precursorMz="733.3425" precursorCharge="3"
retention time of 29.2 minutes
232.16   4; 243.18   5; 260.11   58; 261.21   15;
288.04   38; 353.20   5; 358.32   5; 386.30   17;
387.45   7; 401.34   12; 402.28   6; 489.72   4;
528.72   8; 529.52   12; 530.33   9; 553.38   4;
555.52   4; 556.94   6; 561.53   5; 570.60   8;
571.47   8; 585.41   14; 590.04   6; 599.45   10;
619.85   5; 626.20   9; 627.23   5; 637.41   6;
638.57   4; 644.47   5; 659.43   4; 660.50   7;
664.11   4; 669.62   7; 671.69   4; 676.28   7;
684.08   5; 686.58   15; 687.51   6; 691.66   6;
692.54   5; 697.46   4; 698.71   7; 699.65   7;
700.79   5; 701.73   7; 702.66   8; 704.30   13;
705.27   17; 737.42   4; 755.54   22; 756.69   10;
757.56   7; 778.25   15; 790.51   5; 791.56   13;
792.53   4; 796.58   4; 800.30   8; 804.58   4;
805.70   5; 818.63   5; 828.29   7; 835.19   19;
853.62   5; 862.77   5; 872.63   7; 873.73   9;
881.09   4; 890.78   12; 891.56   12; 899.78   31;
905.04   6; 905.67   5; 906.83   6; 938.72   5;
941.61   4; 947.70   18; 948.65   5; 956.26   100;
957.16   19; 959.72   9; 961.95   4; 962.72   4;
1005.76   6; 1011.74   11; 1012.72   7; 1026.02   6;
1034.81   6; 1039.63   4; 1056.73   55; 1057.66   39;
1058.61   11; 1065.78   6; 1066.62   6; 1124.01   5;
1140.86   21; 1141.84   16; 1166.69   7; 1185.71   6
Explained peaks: a2+ = 260.11, b2+ = 288.04, b3+ = 401.34, y5+ = 585.41, y11++ = 590.04, b5+ = 644.47, y14++ = 704.30, y15++ = 778.25, b6+ = 791.56, b6+ isotope = 792.53, y16++ = 835.19, y17++ = 899.78, y18++ = 956.26, y19++ = 1005.76
Best match: [+57.0215]-MVLENFGGDGHARGDSVSHR, moderate, 65%; alternatively M[+57.0215]VLENFGGDGHARGDSVSHR, very weak, 20%
The peaks do not settle the modification site.
Measured neutral mass: 2197.006 Da

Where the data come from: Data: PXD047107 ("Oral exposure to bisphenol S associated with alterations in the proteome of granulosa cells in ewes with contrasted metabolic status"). The origin of the sample is Ovis aries. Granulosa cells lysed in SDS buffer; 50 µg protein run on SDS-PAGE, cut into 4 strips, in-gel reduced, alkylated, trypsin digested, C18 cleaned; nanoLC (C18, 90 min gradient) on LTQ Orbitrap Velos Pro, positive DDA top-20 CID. The sample: strain: Ile-de-France; material: granulosa cells from preovulatory follicles; fraction: gel band 3. Digestion enzyme: trypsin. The measurements were made on LTQ Orbitrap Velos. Fragments were measured at unit resolution, so match them within 0.5 m/z.